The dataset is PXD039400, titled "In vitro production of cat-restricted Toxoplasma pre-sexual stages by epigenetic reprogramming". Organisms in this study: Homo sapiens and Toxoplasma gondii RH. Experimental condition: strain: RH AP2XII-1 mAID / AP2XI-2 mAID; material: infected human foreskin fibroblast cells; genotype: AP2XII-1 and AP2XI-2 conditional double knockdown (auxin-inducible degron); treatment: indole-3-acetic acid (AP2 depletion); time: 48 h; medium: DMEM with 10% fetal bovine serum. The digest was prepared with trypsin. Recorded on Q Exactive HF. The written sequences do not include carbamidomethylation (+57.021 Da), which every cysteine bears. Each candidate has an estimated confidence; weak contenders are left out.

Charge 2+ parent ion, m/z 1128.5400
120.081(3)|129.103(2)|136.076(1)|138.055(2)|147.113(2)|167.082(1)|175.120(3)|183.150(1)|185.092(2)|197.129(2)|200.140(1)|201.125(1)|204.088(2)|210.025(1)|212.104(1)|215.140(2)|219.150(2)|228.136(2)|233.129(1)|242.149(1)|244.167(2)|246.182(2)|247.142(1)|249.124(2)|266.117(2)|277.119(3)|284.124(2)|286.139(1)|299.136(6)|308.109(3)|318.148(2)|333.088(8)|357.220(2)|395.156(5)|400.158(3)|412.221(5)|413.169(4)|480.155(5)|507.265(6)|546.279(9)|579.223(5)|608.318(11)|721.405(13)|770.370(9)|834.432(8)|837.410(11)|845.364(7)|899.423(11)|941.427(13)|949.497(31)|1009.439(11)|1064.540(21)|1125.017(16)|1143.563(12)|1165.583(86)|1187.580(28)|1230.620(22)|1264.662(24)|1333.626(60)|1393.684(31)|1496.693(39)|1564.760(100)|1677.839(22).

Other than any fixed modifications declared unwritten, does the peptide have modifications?
Modifications to report: none.

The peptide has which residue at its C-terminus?
R = arginine.

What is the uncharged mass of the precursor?
Applying (m/z − 1.00728) × 2 yields 2255.065 Da.

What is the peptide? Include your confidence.
- VFCGDLGNEVTDEVLTNAFR - 0.99

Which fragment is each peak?
1564.760 y14, 1165.583 y10, 949.497 y8, 1393.684 y12, 1264.662 y11, 1677.839 y15, 1064.540 y9, 721.405 y6, 608.318 y5, 333.088 internal-CGD, 845.364 b8-H2O, 507.265 y4, 579.223 b5, 480.155 internal-FCGD, 175.120 y1, 120.081 imm F, 219.150 a2, 215.140 internal-LT, 197.129 internal-LT-H2O, 286.139 internal-GDL, 201.125 internal-VT, 247.142 b2

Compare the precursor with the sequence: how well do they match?
Against the calculated m/z of 1128.5337, the error is +5.6 ppm.

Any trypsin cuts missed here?
None.

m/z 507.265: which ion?
It is y4 at m/z 507.265: the last 4 residues (NAFR), charge 1+.

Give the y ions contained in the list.
y1, y4, y5, y6, y8, y9, y10, y11, y12, y14 and y15.